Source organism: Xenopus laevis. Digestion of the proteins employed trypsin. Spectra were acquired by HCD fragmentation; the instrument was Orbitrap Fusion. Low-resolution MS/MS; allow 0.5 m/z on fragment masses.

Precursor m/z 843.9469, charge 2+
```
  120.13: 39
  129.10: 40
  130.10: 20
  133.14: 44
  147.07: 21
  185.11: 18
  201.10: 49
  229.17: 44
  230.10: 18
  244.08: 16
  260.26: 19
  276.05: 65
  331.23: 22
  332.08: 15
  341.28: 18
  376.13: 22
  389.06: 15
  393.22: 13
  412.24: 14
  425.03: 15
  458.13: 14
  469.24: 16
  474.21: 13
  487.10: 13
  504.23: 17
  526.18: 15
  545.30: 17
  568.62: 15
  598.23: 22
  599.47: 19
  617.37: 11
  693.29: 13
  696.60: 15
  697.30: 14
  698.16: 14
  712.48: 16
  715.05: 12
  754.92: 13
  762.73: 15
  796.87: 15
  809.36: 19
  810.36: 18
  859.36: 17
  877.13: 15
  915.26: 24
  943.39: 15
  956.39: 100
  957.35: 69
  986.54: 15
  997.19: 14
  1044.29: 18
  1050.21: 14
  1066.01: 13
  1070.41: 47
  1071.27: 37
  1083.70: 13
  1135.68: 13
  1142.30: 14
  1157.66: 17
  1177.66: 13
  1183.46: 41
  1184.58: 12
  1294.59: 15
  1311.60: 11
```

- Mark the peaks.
  y8 = 956.39; y8 isotope = 957.35; a2 = 201.10; y9 = 1070.41; b2 = 229.17; y10 = 1183.46; y1-H2O = 129.10; Imm-F = 120.13; y9 isotope = 1071.27; b3 = 376.13; y1 = 147.07; y2 = 260.26; y3-H2O = 341.28; y7 = 859.36; b4 = 504.23; y4 = 545.30; y11-NH3 = 1294.59; b10 = 1142.30; b4-NH3 = 487.10; y10 isotope = 1184.58; b5 = 617.37; y11 = 1311.60

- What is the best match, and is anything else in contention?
    DLFQLNPNAEWVIK, confident

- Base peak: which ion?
  The annotation at m/z 956.39 is y8, which stands for the last 8 residues (PNAEWVIK), charge 1+.

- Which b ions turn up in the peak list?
  b2, b3, b4, b5 and b10.